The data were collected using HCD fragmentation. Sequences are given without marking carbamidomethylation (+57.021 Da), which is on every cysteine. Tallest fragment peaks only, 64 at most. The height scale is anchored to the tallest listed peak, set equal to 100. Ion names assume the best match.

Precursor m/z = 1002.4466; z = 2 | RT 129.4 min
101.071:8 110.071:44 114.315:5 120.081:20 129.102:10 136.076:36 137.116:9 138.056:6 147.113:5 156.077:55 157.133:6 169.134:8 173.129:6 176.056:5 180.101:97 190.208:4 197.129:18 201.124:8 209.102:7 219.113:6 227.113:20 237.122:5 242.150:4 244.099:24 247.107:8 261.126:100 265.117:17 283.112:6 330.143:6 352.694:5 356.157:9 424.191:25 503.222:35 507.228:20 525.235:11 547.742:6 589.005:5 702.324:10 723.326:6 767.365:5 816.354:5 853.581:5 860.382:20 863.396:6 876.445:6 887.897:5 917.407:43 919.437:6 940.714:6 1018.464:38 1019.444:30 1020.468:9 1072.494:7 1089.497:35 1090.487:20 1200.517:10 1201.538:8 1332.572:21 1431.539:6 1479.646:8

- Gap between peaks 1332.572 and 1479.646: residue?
  For a gap of 147.074, the match is phenylalanine (F), with residue mass 147.068.

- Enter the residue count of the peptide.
  Number of residues: 18.

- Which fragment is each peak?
  imm(Q): 101.071
imm(H): 110.071
imm(F): 120.081
imm(Y): 136.076
y1: 156.077
b2-64: 197.129
y2-18: 209.102
y2: 227.113
int YT-28: 237.122
int YT-18: 247.107
b2: 261.126
int YT: 265.117
y3: 356.157
b3: 424.191
y4: 503.222
b4-18: 507.228
b4: 525.235
y6: 702.324
y8: 860.382
y16-18^2: 863.396
y9: 917.407
y10: 1018.464
y11: 1089.497
y12-17: 1200.517
b11: 1201.538
y13: 1332.572
y14: 1479.646

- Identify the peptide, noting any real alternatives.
  LM[+15.9949]YTFDQATGGTAQFEAH
Confidence: almost certain

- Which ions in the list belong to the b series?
  b2, b3, b4 and b11.

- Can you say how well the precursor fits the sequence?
  theoretical_mz=1002.4438; error=+2.8 ppm.

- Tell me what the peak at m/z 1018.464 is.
  m/z 1018.464, ion y10, the last 10 residues (TGGTAQFEAH), charge 1+.

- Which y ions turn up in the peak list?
  y1, y2, y3, y4, y6, y8, y9, y10, y11, y13 and y14.